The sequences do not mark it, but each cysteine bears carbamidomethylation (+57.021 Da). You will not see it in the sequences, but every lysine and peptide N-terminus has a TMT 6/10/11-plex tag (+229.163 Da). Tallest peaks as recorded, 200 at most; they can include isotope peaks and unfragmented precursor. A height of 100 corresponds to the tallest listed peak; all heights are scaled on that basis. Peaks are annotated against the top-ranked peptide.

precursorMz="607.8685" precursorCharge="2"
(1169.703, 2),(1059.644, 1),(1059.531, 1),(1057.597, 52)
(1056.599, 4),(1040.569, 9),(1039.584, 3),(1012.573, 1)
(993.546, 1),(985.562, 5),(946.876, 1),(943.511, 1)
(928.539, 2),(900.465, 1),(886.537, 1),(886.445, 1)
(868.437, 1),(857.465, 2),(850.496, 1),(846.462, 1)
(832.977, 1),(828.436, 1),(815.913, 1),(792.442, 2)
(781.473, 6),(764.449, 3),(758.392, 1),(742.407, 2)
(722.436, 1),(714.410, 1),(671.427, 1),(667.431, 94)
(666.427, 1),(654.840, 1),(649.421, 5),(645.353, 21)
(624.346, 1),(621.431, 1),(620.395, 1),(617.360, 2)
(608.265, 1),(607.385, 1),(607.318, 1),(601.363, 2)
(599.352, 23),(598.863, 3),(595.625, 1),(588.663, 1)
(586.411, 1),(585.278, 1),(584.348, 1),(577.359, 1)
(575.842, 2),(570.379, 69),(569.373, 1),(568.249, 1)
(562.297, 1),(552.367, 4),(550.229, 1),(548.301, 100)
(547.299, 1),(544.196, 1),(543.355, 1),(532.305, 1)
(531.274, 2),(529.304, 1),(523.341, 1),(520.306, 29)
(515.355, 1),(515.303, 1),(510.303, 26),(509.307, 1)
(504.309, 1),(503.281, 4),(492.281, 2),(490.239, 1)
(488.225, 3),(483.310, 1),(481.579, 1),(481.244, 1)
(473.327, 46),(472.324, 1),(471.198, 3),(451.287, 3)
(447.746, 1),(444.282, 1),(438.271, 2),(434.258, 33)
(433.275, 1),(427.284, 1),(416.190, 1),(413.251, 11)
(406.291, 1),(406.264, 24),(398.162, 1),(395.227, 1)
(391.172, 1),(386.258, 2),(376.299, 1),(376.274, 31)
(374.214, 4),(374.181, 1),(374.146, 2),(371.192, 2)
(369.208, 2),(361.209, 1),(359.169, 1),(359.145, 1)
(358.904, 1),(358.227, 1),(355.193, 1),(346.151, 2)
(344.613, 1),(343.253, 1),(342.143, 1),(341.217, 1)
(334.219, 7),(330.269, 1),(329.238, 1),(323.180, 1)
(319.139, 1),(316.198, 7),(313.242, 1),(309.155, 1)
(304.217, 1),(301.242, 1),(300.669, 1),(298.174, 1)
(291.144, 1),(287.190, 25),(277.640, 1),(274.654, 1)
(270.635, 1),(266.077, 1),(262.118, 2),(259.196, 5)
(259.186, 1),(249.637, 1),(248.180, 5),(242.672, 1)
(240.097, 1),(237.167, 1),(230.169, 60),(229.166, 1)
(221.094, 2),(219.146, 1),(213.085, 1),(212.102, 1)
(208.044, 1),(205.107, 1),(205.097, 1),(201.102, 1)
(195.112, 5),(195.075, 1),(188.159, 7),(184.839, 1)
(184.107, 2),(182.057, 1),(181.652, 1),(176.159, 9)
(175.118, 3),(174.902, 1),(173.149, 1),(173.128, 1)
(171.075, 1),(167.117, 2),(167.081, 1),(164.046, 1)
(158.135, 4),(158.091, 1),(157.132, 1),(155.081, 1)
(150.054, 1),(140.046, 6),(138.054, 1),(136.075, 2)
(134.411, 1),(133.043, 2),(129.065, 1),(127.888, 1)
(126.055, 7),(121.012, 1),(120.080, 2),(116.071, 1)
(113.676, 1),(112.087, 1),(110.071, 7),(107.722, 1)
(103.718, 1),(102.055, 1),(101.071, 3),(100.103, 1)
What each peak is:
  376.274 y1 +K
  473.327 y2 +P
  570.379 y3 +P
  667.431 y4 +P
  334.219 y4 2+
  781.473 y5 +N
  928.539 y6 +F
  287.190 b1 +G
  434.258 b2 +F
  548.301 b3 +N
  645.353 b4 +P
  742.407 b5 +P
  552.367 y3-H2O
  649.421 y4-H2O
  764.449 y5-NH3
  531.274 b3-NH3
  259.196 a1
  406.264 a2
  520.306 a3
  617.360 a4
  714.410 a5
  598.863 parent-H2O 2+
  599.352 parent-NH3 2+
  167.117 internal-PP-CO
  184.107 internal-NP-CO
  195.112 internal-PP
  212.102 internal-NP
  262.118 internal-FN
  309.155 internal-NPP
  359.169 internal-FNP
  120.080 immonium F
  230.169 cleaved tag
Peptide candidates:
1) GFNPPPK (very high)
Modifications: only the fixed ones
Elemental formula: C52[13C]8H93N11[15N]2O13
Calculated mass: 1213.7225 Da
Bond coverage: 6 of 6
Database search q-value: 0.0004
Protein's organism: Nematostella vectensis

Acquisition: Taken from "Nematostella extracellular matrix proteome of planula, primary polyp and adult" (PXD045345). Sample: Nematostella vectensis. Sample details: material: decellularized mesoglea (extracellular matrix). Digest: trypsin. Data acquired on Q Exactive.